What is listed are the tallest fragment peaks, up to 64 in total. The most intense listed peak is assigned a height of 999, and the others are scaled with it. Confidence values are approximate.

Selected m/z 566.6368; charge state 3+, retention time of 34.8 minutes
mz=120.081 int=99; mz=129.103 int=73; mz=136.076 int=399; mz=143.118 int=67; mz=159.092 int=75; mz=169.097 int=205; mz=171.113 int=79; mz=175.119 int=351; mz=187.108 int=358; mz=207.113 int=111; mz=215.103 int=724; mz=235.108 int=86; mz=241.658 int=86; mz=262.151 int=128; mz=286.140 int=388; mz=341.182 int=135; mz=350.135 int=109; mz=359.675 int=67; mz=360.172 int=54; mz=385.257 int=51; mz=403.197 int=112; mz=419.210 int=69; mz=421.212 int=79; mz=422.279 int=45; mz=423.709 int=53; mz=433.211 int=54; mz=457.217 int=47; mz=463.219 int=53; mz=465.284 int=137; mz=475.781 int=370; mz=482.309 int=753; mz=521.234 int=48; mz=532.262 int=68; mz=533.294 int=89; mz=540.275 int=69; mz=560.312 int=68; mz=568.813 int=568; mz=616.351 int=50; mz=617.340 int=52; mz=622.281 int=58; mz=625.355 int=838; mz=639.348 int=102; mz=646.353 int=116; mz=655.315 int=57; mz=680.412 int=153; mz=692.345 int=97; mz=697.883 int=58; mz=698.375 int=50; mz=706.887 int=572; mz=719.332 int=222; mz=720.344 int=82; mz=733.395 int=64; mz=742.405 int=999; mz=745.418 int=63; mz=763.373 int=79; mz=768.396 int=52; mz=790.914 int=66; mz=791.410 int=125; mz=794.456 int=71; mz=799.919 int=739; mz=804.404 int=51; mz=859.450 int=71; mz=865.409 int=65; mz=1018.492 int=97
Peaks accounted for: [(136.076, "imm(Y)"), (175.119, "y1"), (187.108, "a2"), (207.113, "internal-AY-CO"), (215.103, "b2"), (235.108, "internal-AY"), (241.658, "y4 2+"), (286.140, "b3"), (350.135, "internal-DAY"), (385.257, "y3"), (457.217, "internal-ADRN"), (463.219, "internal-DAYL"), (465.284, "y4-NH3"), (475.781, "y8 2+"), (482.309, "y4"), (533.294, "y9 2+"), (568.813, "y10 2+"), (616.351, "y11-H2O 2+"), (625.355, "y11 2+"), (680.412, "y6"), (697.883, "y12-H2O 2+"), (698.375, "y12-NH3 2+"), (706.887, "y12 2+"), (733.395, "y13-H2O 2+"), (742.405, "y13 2+"), (790.914, "y14-H2O 2+"), (791.410, "y14-NH3 2+"), (794.456, "y7"), (799.919, "y14 2+"), (1018.492, "b9")]
Proposed peptide: VDAYLADRNPTPPLR
Estimated probability: 99%
Close rivals: none found
Modifications: none; Theoretical neutral mass: 1696.8897 Da; Source protein: Aminopeptidase N (FRAAL1858, Q0RPM3); Residues: 810-824; Taxon: Frankia alni; Order not fixed by the main ion series: P10-T11, P13-L14

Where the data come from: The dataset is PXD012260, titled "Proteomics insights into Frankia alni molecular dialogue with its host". Biological source: Frankia alni ACN14a. Sample conditions: strain: ACN14a. The protein sample was treated with trypsin for digestion. Which instrument? Q Exactive.